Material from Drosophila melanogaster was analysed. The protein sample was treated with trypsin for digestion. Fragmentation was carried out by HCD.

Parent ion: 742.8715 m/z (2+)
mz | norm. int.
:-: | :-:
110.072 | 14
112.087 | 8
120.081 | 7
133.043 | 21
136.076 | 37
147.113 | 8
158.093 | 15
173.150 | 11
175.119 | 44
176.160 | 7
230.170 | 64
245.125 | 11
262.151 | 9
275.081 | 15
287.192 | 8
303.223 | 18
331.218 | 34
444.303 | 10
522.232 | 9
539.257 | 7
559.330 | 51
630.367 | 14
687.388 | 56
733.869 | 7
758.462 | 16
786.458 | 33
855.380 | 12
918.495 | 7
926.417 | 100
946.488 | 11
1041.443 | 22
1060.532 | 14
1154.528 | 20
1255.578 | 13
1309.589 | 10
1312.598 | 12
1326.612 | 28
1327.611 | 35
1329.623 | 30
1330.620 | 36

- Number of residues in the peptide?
  The peptide has 11 residues.

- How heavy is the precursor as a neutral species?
  1483.728 Da, where the mass equals 2 times (m/z − 1.00728).

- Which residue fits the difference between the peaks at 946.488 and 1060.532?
  Gap: 114.044 | Match: asparagine (N) | Residue mass: 114.043

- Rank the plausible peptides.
  [TMT6plex]-TIDAGVC[Carbamidomethyl]NYSR, confident

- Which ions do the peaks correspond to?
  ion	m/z
y1+ +R	175.119
y2+ +S	262.151
y4+ +NY	539.257
y7+ +GVC[Carbamidomethyl]	855.380
y8+ +A	926.417
y9+ +D	1041.443
y10+ +I	1154.528
b1+ +[TMT6plex]-T	331.218
b2+ +I	444.303
b3+ +D	559.330
b4+ +A	630.367
b5+ +G	687.388
b6+ +V	786.458
b7+ +C[Carbamidomethyl]	946.488
b8+ +N	1060.532
y1-NH3+	158.093
y2-NH3+	245.125
y4-NH3+	522.232
a1+	303.223
a6+	758.462
a7+	918.495
p-H2O++	733.869
int C[Carbamidomethyl]N	275.081
immonium R-NH3	112.087
immonium C(cam)	133.043
immonium Y	136.076
intact tag	230.170

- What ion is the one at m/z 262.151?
  The ion observed at m/z 262.151 is y2+. It represents the last 2 residues (SR), charge 1+.

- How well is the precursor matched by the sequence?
  The calculated m/z comes out at 742.8719, for an error of -0.5 ppm.

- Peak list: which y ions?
  y1, y2, y4, y7, y8, y9 and y10.

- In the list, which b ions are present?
  b1, b2, b3, b4, b5, b6, b7 and b8.